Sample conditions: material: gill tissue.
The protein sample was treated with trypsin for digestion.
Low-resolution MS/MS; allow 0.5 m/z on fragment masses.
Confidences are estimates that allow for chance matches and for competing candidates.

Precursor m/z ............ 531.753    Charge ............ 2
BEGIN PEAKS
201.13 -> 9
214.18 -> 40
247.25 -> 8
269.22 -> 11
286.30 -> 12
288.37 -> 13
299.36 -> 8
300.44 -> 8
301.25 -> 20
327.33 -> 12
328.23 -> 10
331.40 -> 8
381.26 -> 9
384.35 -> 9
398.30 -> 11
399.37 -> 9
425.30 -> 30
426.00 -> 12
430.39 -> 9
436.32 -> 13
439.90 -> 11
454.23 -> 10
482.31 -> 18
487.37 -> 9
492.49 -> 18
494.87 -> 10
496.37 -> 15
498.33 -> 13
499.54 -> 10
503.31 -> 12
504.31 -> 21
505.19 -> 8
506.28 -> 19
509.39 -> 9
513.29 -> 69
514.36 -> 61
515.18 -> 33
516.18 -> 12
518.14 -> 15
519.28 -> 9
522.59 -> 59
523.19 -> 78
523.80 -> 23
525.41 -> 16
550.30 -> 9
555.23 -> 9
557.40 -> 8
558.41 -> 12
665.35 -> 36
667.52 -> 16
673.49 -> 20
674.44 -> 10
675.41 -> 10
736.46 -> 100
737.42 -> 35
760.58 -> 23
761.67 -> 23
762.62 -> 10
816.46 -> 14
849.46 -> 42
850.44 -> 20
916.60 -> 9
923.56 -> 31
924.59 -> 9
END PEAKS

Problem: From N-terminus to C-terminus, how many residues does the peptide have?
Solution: 9 residues long.

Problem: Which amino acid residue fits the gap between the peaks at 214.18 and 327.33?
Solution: Taking the difference yields 113.15, in agreement with leucine or isoleucine (L/I), residue mass 113.08.

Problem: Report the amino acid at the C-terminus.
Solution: Arginine, symbol R.

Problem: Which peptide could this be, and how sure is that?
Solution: VNIADNNM(ox)R [secure]

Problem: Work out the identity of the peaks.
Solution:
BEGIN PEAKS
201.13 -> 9 [none]
214.18 -> 40 [b2]
247.25 -> 8 [none]
269.22 -> 11 [none]
286.30 -> 12 [none]
288.37 -> 13 [none]
299.36 -> 8 [a3]
300.44 -> 8 [none]
301.25 -> 20 [none]
327.33 -> 12 [b3]
328.23 -> 10 [none]
331.40 -> 8 [none]
381.26 -> 9 [b4-NH3]
384.35 -> 9 [none]
398.30 -> 11 [b4]
399.37 -> 9 [none]
425.30 -> 30 [y7 2+]
426.00 -> 12 [none]
430.39 -> 9 [none]
436.32 -> 13 [y3]
439.90 -> 11 [none]
454.23 -> 10 [none]
482.31 -> 18 [y8 2+]
487.37 -> 9 [none]
492.49 -> 18 [none]
494.87 -> 10 [none]
496.37 -> 15 [none]
498.33 -> 13 [none]
499.54 -> 10 [none]
503.31 -> 12 [none]
504.31 -> 21 [none]
505.19 -> 8 [none]
506.28 -> 19 [none]
509.39 -> 9 [none]
513.29 -> 69 [b5]
514.36 -> 61 [none]
515.18 -> 33 [none]
516.18 -> 12 [none]
518.14 -> 15 [none]
519.28 -> 9 [none]
522.59 -> 59 [none]
523.19 -> 78 [precursor-H2O 2+]
523.80 -> 23 [none]
525.41 -> 16 [none]
550.30 -> 9 [y4]
555.23 -> 9 [none]
557.40 -> 8 [none]
558.41 -> 12 [none]
665.35 -> 36 [y5]
667.52 -> 16 [none]
673.49 -> 20 [none]
674.44 -> 10 [none]
675.41 -> 10 [none]
736.46 -> 100 [y6]
737.42 -> 35 [y6 iso1]
760.58 -> 23 [none]
761.67 -> 23 [none]
762.62 -> 10 [none]
816.46 -> 14 [none]
849.46 -> 42 [y7]
850.44 -> 20 [y7 iso1]
916.60 -> 9 [none]
923.56 -> 31 [none]
924.59 -> 9 [none]
END PEAKS

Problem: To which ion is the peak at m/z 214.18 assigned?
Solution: m/z 214.18 is due to b2, that is, the first 2 residues (VN), charge 1+.